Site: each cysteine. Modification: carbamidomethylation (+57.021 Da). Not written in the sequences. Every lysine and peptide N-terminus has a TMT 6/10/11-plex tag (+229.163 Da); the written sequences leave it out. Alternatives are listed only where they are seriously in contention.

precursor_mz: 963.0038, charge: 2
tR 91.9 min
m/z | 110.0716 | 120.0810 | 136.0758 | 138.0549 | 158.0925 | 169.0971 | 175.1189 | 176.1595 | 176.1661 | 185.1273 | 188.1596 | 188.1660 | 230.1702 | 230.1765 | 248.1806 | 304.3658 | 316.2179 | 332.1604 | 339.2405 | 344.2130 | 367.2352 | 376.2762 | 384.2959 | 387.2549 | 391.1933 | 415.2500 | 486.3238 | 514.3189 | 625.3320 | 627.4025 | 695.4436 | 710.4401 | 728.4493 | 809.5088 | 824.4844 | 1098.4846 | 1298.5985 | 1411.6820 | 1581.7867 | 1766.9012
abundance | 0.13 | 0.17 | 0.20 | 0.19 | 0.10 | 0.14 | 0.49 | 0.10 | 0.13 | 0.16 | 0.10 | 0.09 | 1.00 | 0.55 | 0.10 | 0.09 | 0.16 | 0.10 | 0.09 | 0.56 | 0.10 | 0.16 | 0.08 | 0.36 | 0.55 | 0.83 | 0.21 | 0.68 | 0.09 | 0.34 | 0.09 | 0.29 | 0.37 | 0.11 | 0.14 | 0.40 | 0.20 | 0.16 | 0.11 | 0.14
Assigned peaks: 175.1189 -> y1 +R; 391.1933 -> y3 +SQ(deam); 1098.4846 -> y9; 1298.5985 -> y11 +TV; 1411.6820 -> y12 +I; 1581.7867 -> y14 +AV; 344.2130 -> b1 +N; 415.2500 -> b2 +A; 514.3189 -> b3 +V; 627.4025 -> b4 +I; 728.4493 -> b5 +T; 158.0925 -> y1-17; 710.4401 -> b5-18; 809.5088 -> b6-18; 316.2179 -> a1; 387.2549 -> a2; 486.3238 -> a3; 169.0971 -> int PA; 332.1604 -> int PAY; 120.0810 -> immonium F; 136.0758 -> immonium Y; 230.1702 -> whole tag
Best hit: NAVITVPAYFNDSQ(deam)R [0.98]
PTMs: deamidation on Q14 | Molecular formula: C83[13C]4H134N21[15N]O27 | Precursor error: +1.9 ppm | Matched intensity: 75% | Bond coverage: 8 of 14

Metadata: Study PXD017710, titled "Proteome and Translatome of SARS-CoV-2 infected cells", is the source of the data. This sample is of Homo sapiens origin. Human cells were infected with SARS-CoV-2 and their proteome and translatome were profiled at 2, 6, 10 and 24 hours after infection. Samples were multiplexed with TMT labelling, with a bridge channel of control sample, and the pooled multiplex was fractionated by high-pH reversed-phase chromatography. Conditions of this sample: run type: fraction series; material: cells; fraction: 4. Proteins were digested with trypsin. Mass spectrometer: Q Exactive HF. Fragmentation method: HCD.